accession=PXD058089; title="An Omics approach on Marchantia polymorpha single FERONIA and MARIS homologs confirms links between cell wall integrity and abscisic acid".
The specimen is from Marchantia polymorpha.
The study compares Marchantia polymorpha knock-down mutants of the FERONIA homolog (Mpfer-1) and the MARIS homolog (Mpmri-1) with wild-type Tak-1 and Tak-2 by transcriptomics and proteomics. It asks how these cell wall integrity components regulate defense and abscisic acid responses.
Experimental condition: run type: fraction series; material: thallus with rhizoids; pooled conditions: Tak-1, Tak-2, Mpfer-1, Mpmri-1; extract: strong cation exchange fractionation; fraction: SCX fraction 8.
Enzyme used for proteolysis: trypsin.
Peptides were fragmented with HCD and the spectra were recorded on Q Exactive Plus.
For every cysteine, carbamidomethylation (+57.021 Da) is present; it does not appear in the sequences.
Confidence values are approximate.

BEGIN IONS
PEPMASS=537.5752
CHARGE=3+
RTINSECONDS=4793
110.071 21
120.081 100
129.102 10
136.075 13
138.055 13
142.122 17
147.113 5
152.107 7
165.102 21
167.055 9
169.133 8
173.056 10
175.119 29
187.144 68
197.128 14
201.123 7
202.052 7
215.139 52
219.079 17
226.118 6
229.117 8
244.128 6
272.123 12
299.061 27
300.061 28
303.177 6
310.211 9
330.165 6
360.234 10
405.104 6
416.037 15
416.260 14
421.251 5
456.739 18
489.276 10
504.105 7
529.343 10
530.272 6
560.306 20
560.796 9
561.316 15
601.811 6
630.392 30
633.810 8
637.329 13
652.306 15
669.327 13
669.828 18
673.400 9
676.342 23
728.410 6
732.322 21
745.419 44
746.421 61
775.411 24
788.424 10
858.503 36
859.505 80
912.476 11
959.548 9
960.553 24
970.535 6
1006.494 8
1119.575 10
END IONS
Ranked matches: {"FCDEFHVDMAALR": "almost certain, 99%"}
Mods: only the fixed ones
Precursor error: +1.3 ppm
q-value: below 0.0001
Precursor neutral mass: 1609.704 Da
Residues the ladder does not order: D3-E4, M9-L12
Interpreted peaks: 110.071 [imm. H], 120.081 [imm. F], 175.119 [y1], 330.165 [y6-NH3++], 405.104 [int CDE], 456.739 [y8++], 530.272 [y9++], 561.316 [y5], 652.306 [y11++], 676.342 [y6], 732.322 [y12++], 775.411 [y7], 912.476 [y8]
Probable second peptide in the scan: LTIDTLLQR [z=2] - 215.139 [b2], 303.177 [y2], 416.260 [y3], 529.343 [y4], 630.392 [y5], 745.419 [y6], 858.503 [y7], 959.548 [y8]